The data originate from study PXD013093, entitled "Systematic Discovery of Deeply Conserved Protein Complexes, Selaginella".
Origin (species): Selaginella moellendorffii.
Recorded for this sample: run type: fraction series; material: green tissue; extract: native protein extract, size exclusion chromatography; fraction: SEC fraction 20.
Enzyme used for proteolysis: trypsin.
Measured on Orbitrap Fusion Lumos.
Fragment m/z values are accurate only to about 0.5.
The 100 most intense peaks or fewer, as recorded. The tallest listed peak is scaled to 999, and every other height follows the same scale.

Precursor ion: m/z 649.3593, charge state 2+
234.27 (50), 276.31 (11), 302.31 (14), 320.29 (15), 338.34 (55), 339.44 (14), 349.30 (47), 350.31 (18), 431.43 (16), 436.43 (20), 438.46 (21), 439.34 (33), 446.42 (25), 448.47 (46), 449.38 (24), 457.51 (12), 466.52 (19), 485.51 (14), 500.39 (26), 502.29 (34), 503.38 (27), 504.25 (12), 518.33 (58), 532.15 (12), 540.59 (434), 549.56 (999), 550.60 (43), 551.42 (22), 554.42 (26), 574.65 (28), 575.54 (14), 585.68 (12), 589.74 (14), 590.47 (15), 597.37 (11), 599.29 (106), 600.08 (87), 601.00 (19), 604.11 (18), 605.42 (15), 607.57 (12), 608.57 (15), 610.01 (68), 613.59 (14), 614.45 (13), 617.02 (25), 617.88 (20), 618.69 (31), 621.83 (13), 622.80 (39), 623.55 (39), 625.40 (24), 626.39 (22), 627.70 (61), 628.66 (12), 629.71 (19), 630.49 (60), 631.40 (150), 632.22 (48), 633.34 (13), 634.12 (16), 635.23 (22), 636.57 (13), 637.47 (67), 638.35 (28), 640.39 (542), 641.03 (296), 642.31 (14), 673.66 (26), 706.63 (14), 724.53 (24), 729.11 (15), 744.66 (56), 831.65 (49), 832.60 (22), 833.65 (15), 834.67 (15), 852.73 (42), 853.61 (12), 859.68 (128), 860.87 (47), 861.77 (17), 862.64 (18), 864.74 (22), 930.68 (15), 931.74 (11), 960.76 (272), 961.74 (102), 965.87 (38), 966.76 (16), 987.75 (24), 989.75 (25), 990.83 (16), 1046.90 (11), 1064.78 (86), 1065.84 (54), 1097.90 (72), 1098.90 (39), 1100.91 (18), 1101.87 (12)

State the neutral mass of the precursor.
Mass (neutral) 1296.704 Da, computed as (m/z − 1.00728) × 2.

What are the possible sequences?
TVHTDAVQLVSK (confident)

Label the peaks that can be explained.
y(2) at 234.27; b(3) at 338.34; b(4) at 439.34; y(4) at 446.42; y(10)-H2O++ at 540.59; y(10)++ at 549.56; b(5) at 554.42; y(5) at 574.65; y(5) isotope at 575.54; y(11)++ at 599.29; b(6) at 625.40; parent-H2O++ at 640.39; y(6) at 673.66; b(7) at 724.53; y(7) at 744.66; b(8) at 852.73; b(8) isotope at 853.61; y(8) at 859.68; y(8) isotope at 860.87; y(9) at 960.76; y(9) isotope at 961.74; b(10) at 1064.78; b(10) isotope at 1065.84; y(10) at 1097.90; y(10) isotope at 1098.90

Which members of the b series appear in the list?
b3, b4, b5, b6, b7, b8 and b10.

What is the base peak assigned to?
m/z 549.56 is y(10)++: the last 10 residues (HTDAVQLVSK), charge 2+.